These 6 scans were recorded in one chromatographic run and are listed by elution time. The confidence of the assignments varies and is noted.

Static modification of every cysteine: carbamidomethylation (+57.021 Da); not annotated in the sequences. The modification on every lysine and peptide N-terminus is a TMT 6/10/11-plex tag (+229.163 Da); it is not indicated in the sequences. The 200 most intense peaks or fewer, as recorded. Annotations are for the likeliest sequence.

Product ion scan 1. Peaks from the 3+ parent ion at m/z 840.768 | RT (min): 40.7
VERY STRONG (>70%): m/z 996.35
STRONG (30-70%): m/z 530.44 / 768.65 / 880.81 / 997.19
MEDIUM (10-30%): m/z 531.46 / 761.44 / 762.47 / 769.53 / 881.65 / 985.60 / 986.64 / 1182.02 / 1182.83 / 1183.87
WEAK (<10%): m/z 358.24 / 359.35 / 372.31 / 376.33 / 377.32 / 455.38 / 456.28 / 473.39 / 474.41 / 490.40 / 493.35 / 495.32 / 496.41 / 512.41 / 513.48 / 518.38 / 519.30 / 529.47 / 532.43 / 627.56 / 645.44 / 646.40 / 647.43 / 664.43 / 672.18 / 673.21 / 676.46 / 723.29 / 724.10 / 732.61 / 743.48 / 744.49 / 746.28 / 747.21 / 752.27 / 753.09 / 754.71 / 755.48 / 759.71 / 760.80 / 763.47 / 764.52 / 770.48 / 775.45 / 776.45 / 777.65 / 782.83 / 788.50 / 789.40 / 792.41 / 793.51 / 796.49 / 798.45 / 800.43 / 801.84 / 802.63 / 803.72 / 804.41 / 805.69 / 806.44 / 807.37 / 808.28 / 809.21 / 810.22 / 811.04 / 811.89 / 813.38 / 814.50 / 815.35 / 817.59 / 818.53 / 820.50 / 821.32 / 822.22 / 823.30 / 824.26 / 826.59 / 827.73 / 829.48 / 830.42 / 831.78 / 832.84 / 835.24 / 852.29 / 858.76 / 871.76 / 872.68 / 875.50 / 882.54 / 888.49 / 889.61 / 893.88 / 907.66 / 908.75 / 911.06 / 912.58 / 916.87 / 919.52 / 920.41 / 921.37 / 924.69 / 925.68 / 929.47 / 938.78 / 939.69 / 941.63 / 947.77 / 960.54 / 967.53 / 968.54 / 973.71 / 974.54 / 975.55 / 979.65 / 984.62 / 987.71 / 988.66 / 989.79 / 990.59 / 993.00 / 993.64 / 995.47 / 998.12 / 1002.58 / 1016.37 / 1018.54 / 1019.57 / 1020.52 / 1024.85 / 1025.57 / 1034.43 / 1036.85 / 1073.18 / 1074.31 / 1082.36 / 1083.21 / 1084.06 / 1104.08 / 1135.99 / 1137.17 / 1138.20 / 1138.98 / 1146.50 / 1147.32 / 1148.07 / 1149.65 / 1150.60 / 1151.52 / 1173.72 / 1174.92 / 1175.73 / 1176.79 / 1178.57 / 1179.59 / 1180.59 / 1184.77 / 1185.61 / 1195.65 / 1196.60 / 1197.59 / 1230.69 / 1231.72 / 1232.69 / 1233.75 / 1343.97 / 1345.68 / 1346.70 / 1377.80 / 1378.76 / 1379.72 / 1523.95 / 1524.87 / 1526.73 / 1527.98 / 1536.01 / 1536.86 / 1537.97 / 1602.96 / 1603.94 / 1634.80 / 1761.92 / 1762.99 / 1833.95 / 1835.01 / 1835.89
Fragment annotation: y1 +K at 376.33; y2 +P at 473.39; y3 +G at 530.44; y4 +D at 645.44; y6 +GW at 888.49; y7 +P at 985.60; y8^2 +K at 672.18; y9^2 +C at 752.27; y10^2 +V at 801.84; y12^2 +GT at 880.81; y15^2 +CQN[Deamidated] at 1082.36; b4 at 761.44; b6 +GT at 919.52; b7 +V at 1018.54; b8 +C at 1178.57; b9^2 +K at 768.65; b12^2 +PGW at 938.78; b13^2 +D at 996.35; y3-H2O at 512.41; y1 isotope at 377.32; y2 isotope at 474.41; y3-H2O isotope at 513.48; y3 isotope at 531.46; b4 isotope at 762.47; y6 isotope at 889.61; b6 isotope at 920.41; b8 isotope at 1179.59
Peptide call: QCQN[Deamidated]GTVCKPGWDGPK
Match probability: 95%
Lower-ranked matches: none
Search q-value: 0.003
Precursor neutral mass: 2519.282 Da

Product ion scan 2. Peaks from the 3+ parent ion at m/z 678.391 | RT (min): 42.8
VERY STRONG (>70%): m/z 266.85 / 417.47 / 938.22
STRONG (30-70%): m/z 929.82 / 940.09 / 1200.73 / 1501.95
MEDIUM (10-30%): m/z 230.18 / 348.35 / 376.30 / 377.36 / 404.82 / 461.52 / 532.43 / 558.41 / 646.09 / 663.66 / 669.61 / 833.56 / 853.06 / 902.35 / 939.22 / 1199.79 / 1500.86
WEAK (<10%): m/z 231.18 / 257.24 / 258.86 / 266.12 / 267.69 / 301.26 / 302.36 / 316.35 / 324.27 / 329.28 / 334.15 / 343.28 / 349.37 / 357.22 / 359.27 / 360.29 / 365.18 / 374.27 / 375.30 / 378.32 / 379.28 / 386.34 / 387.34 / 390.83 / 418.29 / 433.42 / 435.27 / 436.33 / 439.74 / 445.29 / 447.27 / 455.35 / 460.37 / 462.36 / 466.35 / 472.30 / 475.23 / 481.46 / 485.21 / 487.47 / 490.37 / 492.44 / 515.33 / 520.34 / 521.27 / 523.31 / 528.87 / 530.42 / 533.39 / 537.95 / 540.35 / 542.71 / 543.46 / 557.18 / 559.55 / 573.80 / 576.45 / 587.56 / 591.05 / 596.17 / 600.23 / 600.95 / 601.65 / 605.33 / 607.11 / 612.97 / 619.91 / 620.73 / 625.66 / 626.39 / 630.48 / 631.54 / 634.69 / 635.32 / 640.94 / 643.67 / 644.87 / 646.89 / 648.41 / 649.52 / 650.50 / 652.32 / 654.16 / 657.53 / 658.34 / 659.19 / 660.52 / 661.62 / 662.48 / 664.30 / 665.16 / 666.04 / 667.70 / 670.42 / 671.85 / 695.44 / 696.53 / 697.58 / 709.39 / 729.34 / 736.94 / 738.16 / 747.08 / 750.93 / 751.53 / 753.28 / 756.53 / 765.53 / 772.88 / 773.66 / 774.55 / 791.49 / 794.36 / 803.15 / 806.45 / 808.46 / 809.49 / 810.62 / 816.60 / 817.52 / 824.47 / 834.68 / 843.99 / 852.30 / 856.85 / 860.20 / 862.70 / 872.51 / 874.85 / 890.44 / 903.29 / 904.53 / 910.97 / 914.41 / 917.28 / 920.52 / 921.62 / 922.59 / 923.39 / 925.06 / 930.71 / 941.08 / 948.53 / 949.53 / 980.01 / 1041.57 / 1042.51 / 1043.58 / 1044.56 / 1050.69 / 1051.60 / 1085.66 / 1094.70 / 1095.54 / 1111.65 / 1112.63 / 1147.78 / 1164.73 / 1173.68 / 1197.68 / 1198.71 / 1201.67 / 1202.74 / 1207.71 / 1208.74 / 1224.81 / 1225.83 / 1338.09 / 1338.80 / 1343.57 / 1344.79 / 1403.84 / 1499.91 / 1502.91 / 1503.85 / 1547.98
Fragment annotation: y2 +KR at 532.43; y2^2 at 266.85; y5 +SVD at 833.56; y5^2 at 417.47; y6 +N[Deamidated] at 948.53; y7 +Y at 1111.65; y8 +I at 1224.81; y8^2 at 612.97; y9^2 +I at 669.61; y10^2 +H at 738.16; y11^2 +A at 773.66; b1 +V at 329.28; b2 +G at 386.34; b4 +TA at 558.41; b5 +H at 695.44; b5^2 at 348.35; b6 +I at 808.46; b6^2 at 404.82; b7 +I at 921.62; b7^2 at 461.52; b9 +YN[Deamidated] at 1199.79; b9^2 at 600.23; b12 +SVD at 1500.86; b12^2 at 750.93; b13^2 +K at 929.82; y9-H2O^2 at 660.52; b2 isotope at 387.34; y2 isotope at 533.39; b4 isotope at 559.55; b5 isotope at 696.53; b6 isotope at 809.49; y5 isotope at 834.68; y7 isotope at 1112.63
Peptide call: VGTAHIIYN[Deamidated]SVDKR as its M+1 isotope
Match probability: 90%
Lower-ranked matches: none
Precursor neutral mass: 2032.151 Da (M+1 peak)

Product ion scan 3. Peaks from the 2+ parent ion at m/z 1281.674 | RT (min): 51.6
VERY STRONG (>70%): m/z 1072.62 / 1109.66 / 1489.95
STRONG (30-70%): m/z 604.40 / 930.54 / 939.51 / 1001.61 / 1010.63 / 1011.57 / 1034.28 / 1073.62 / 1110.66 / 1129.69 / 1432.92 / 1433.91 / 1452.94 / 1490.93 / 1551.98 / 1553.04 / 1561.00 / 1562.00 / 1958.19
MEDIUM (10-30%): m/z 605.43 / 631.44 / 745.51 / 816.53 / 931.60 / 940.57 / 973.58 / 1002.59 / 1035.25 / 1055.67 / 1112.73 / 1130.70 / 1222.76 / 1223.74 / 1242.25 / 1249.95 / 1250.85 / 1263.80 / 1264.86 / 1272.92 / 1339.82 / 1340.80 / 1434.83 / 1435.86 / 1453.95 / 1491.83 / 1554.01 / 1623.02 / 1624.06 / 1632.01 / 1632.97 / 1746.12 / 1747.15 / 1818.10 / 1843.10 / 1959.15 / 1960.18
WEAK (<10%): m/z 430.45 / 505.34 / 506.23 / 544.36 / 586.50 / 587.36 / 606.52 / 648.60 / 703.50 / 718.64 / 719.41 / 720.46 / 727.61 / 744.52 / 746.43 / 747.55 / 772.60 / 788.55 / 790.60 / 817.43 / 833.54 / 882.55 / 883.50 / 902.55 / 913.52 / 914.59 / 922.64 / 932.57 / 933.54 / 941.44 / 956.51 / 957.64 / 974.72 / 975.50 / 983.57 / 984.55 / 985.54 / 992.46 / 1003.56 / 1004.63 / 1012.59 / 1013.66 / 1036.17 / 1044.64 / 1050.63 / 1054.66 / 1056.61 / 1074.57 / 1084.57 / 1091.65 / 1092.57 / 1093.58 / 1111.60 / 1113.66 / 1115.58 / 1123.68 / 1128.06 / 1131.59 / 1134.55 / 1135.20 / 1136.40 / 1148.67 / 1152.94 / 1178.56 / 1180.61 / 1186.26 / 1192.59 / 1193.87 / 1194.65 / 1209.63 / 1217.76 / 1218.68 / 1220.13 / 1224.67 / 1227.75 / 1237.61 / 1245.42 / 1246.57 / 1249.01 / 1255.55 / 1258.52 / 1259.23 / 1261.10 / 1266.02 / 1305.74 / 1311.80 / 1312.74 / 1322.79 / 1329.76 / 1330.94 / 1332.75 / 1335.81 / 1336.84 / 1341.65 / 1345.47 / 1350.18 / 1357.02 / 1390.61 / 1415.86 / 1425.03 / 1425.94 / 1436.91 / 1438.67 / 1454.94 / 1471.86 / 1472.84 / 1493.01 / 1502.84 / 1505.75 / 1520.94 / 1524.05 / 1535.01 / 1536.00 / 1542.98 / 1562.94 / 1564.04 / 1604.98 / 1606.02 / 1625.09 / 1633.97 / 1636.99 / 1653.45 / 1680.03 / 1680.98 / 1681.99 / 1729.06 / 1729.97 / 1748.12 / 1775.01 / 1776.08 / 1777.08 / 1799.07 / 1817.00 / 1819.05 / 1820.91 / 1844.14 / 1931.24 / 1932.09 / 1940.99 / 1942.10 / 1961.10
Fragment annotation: y5 at 505.34; y6 +V at 604.40; y7 +N[Deamidated] at 719.41; y8 +Y at 882.55; y9 +G at 939.51; y10 +A at 1010.63; y11 +V at 1109.66; y12 +I at 1222.76; y13 +L at 1335.81; y14 +P at 1432.92; y15 +G at 1489.95; y16 +A at 1561.00; y17 +A at 1632.01; y18 +N at 1746.12; y19 +A at 1817.00; b2 +VT at 430.45; b3 +N at 544.36; b4 +S at 631.44; b5 +N at 745.51; b6 +A at 816.53; b7 +N at 930.54; b8 +A at 1001.61; b9 +A at 1072.62; b10 +G at 1129.69; b12 +PL at 1339.82; b13 +I at 1452.94; b14 +V at 1551.98; b15 +A at 1623.02; b16 +G at 1680.03; b17 +Y at 1843.10; b18 +N[Deamidated] at 1958.19; y11-H2O at 1091.65; y14-NH3 at 1415.86; y15-H2O at 1471.86; y15-NH3 at 1472.84; y16-H2O at 1542.98; y19-H2O at 1799.07; b7-NH3 at 913.52; b8-H2O at 983.57; b8-NH3 at 984.55; b9-H2O at 1054.66; b9-NH3 at 1055.67; b10-NH3 at 1112.73; b11-NH3 at 1209.63; b12-NH3 at 1322.79; b13-NH3 at 1435.86; b14-NH3 at 1535.01; b15-H2O at 1604.98; b15-NH3 at 1606.02; a6 at 788.55; a8 at 973.58; a9 at 1044.64; y5 isotope at 506.23; y6 isotope at 605.43; b5 isotope at 746.43; b6 isotope at 817.43; y8 isotope at 883.50; b7 isotope at 931.60; y9 isotope at 940.57; b8-NH3 isotope at 985.54; b8 isotope at 1002.59; y10 isotope at 1011.57; b9-NH3 isotope at 1056.61; b9 isotope at 1073.62; y11 isotope at 1110.66; b10-NH3 isotope at 1113.66; b10 isotope at 1130.70; y12 isotope at 1223.74; b12 isotope at 1340.80; y14 isotope at 1433.91; b13-NH3 isotope at 1436.91; b13 isotope at 1453.95; y15 isotope at 1490.93; b14-NH3 isotope at 1536.00; b14 isotope at 1553.04; y16 isotope at 1562.00; b15 isotope at 1624.06; y17 isotope at 1632.97; b16 isotope at 1680.98; y18 isotope at 1747.15; b17 isotope at 1844.14; b18 isotope at 1959.15
Peptide call: VTNSNANAAGPLIVAGYN[Deamidated]VSGSVR as its M+1 isotope
Match probability: 90%
Lower-ranked matches: none
Precursor neutral mass: 2561.333 Da (M+1 peak)

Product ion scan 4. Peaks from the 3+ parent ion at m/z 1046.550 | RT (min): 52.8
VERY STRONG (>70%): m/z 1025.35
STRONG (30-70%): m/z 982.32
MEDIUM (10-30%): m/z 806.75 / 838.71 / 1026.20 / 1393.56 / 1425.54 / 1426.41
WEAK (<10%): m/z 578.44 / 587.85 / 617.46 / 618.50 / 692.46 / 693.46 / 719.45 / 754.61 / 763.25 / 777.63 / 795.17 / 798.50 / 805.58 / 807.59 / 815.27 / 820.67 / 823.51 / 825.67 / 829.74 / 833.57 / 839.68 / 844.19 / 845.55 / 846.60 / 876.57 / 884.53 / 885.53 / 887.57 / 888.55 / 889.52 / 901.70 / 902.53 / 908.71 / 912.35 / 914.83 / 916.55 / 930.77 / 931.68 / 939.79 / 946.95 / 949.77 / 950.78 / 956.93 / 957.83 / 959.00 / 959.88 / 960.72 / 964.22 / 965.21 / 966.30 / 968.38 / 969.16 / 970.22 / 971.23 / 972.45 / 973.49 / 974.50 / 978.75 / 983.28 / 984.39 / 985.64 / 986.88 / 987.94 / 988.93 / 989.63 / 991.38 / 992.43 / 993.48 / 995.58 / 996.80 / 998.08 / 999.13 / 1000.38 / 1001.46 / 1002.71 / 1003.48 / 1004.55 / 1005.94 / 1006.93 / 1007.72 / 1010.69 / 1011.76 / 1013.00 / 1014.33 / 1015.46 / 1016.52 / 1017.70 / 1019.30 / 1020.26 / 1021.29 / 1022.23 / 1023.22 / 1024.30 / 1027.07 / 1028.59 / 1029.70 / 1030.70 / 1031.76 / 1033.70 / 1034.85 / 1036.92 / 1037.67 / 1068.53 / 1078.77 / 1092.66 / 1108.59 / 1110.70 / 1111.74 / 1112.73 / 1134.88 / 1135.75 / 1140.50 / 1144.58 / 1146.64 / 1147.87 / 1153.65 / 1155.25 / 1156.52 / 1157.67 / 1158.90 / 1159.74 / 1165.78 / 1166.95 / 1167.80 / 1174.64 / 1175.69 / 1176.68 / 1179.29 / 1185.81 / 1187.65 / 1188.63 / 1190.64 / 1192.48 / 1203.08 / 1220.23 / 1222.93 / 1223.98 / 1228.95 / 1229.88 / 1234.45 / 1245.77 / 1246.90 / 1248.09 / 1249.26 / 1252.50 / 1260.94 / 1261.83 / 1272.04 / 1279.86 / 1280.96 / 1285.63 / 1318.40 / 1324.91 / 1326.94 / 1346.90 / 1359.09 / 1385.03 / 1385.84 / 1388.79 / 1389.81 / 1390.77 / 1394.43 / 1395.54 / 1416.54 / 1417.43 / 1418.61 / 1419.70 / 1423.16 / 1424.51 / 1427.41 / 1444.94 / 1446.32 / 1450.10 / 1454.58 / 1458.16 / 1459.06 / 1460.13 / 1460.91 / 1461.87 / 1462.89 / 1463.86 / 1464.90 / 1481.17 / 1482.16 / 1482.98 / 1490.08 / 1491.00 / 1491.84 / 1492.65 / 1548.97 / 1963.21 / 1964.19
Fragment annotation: y5 at 617.46; y10 at 1174.64; y13^2 +SGK at 838.71; y19^2 at 1166.95; b4 at 692.46; b5 +L at 805.58; b9 at 1245.77; b11 +TD at 1461.87; b14^2 +SGK at 982.32; b19^2 at 1260.94; b22^2 +ITD at 1425.54; y5 isotope at 618.50; b4 isotope at 693.46; y10 isotope at 1175.69; b9 isotope at 1246.90; b11 isotope at 1462.89
Peptide call: ANYNLPIMVTDSGKPPM[Oxidation]TN[Deamidated]ITDLR as its M+1 isotope
Match probability: 60%
Lower-ranked matches: none
Precursor neutral mass: 3136.628 Da (M+1 peak)

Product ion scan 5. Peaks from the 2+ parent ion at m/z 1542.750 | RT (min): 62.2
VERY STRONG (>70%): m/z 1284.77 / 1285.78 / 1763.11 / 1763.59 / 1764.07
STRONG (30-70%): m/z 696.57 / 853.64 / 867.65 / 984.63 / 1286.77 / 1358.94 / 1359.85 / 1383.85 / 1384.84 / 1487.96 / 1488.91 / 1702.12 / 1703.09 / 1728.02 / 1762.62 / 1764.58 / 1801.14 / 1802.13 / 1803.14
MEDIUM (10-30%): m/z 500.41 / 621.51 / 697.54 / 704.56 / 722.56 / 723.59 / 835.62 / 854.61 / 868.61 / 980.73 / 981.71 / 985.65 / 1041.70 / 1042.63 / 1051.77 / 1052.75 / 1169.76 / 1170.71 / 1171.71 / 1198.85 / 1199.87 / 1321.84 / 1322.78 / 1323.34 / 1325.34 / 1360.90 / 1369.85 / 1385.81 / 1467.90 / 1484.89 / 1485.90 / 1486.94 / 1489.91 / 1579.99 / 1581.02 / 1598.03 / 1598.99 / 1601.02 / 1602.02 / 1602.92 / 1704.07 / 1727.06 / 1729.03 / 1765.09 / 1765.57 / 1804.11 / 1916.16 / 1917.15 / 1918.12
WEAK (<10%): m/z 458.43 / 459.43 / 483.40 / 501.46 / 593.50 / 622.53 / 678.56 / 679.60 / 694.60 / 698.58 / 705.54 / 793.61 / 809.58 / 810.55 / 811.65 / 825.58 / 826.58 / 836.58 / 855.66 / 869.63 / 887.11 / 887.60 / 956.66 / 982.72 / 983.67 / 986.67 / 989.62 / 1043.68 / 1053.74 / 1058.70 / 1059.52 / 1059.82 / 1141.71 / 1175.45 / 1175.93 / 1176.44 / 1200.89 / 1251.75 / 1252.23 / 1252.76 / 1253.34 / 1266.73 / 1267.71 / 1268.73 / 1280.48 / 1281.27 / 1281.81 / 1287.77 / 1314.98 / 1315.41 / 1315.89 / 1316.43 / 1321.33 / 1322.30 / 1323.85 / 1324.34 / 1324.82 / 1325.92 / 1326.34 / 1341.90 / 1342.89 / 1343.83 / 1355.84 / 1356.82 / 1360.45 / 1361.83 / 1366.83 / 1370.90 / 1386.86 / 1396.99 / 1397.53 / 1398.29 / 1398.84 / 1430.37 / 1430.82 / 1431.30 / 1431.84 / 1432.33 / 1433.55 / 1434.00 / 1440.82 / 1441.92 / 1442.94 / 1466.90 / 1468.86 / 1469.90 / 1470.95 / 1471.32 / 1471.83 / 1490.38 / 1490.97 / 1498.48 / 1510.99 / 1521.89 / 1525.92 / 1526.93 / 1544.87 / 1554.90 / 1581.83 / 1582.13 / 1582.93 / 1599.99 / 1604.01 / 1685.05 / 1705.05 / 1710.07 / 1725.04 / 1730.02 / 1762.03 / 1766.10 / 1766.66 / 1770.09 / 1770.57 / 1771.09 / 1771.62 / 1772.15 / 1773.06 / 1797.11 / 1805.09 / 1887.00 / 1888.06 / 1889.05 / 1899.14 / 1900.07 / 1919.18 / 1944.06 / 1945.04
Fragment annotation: y4 at 500.41; y6 +PV at 696.57; y7 +N at 810.55; y8 +G at 867.65; y9 +L at 980.73; y10 +A at 1051.77; y11 +F at 1198.85; y12 +C at 1358.94; y13 +E at 1487.96; y14 +L at 1601.02; y15 +T at 1702.12; y16 +V at 1801.14; y17 +N[Deamidated] at 1916.16; b2 +DI at 458.43; b3 +Y at 621.51; b4 +T at 722.56; b5 +M at 853.64; b6 +M at 984.63; b7 +G at 1041.70; b8 +Q at 1169.76; b9 +N[Deamidated] at 1284.77; b10 +V at 1383.85; b11 +T at 1484.89; b12 +L at 1598.03; b13 +E at 1727.06; b14 +C at 1887.00; y4-NH3 at 483.40; y6-H2O at 678.56; y7-NH3 at 793.61; y13-H2O at 1469.90; y15-NH3 at 1685.05; y17-NH3 at 1899.14; b4-H2O at 704.56; b5-H2O at 835.62; b9-H2O at 1266.73; b9-NH3 at 1267.71; b10-NH3 at 1366.83; b11-H2O at 1466.90; b11-NH3 at 1467.90; b12-H2O at 1579.99; b12-NH3 at 1581.02; b13-NH3 at 1710.07; a3 at 593.50; a4 at 694.60; a5 at 825.58; a6 at 956.66; a8 at 1141.71; a10 at 1355.84; y4 isotope at 501.46; b3 isotope at 622.53; y6 isotope at 697.54; b4-H2O isotope at 705.54; b4 isotope at 723.59; b5-H2O isotope at 836.58; b5 isotope at 854.61; y8 isotope at 868.61; y9 isotope at 981.71; b6 isotope at 985.65; y10 isotope at 1052.75; b8 isotope at 1170.71; b9-NH3 isotope at 1268.73; b9 isotope at 1285.78; y12 isotope at 1359.85; b11-NH3 isotope at 1468.86; y13 isotope at 1488.91; b12-NH3 isotope at 1581.83; y17-NH3 isotope at 1900.07
Peptide call: DIYTMMGQN[Deamidated]VTLECFALGNPVPDIR
Match probability: 95%
Lower-ranked matches: none
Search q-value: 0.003
Precursor neutral mass: 3083.485 Da

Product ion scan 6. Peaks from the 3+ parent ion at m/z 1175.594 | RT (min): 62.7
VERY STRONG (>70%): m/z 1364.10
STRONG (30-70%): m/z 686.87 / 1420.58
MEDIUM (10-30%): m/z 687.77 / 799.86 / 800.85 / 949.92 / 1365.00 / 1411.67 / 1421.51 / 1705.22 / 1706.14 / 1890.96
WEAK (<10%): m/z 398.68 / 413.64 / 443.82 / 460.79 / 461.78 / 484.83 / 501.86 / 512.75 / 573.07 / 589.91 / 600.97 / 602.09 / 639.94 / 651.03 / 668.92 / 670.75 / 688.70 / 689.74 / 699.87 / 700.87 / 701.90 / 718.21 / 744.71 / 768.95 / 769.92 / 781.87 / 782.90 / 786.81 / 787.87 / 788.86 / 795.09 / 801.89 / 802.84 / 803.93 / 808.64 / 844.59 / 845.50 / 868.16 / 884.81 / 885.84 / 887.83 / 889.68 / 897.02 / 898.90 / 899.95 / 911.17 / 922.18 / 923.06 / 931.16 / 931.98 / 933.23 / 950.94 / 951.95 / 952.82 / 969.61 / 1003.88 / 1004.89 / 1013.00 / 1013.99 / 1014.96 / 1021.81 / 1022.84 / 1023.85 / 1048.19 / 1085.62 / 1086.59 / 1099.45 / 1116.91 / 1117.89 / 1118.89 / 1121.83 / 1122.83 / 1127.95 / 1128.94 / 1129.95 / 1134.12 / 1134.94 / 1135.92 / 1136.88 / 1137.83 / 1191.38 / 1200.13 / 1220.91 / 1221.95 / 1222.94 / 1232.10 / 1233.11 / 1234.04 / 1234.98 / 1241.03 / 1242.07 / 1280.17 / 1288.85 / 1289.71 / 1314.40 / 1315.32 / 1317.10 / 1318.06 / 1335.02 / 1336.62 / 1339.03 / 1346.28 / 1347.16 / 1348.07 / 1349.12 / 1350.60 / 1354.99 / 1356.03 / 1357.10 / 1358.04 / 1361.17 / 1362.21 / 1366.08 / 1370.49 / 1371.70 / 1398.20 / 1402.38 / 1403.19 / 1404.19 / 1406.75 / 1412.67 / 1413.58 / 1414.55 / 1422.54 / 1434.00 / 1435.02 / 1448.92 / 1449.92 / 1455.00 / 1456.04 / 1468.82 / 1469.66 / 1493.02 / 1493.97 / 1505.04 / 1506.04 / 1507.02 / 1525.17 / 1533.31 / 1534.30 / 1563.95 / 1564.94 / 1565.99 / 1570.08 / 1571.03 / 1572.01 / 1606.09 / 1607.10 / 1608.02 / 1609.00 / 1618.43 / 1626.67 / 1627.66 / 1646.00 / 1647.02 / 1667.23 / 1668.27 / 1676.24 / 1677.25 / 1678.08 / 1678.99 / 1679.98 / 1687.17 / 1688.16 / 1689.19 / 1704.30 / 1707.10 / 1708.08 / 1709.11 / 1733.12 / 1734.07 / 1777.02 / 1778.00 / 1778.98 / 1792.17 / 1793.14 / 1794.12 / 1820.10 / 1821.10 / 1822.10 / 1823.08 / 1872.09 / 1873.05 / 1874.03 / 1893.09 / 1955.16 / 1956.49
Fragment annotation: y6 at 799.86; b5 at 699.87; b6 +S at 786.81; b7 +Y at 949.92; b13 at 1505.04; b15 +TV at 1705.22; b24^2 at 1364.10; b25^2 +L at 1420.58; b29^2 at 1676.24; b7-H2O at 931.98; b24-H2O^2 at 1354.99; b25-H2O^2 at 1411.67; b5 isotope at 700.87; b6 isotope at 787.87; y6 isotope at 800.85; b7 isotope at 950.94; b13 isotope at 1506.04; b15 isotope at 1706.14
Peptide call: LSAVVSYPNADSATVSYDVDLDN[Deamidated]VLPEWVR
Match probability: 55%
Lower-ranked matches: LSAVVSYPN[Deamidated]ADSATVSYDVDLDNVLPEWVR, probability 15%
These differ only in where the modification sits.
Precursor neutral mass: 3523.760 Da

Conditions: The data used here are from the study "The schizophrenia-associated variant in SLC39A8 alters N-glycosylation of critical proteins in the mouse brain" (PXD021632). The study asks whether the schizophrenia-associated A391T variant of the manganese transporter SLC39A8 changes protein N-glycosylation in the brain, using homozygous knock-in mice compared with wild type. Cortex N-glycopeptides from several mice were enriched, TMT-labelled, pooled and fractionated by high-pH reversed phase. These runs are fractions of one multiplexed pool. Experimental condition: organism: Mus musculus; material: cerebral cortex; time: adult; extract: N-glycopeptides (HILIC and multi-lectin enrichment, PNGase F deglycosylated); fraction: 11. Protein digestion was performed with trypsin. MS/MS on Orbitrap Fusion Lumos, fragmentation by CID. Low-resolution MS/MS; allow 0.5 m/z on fragment masses.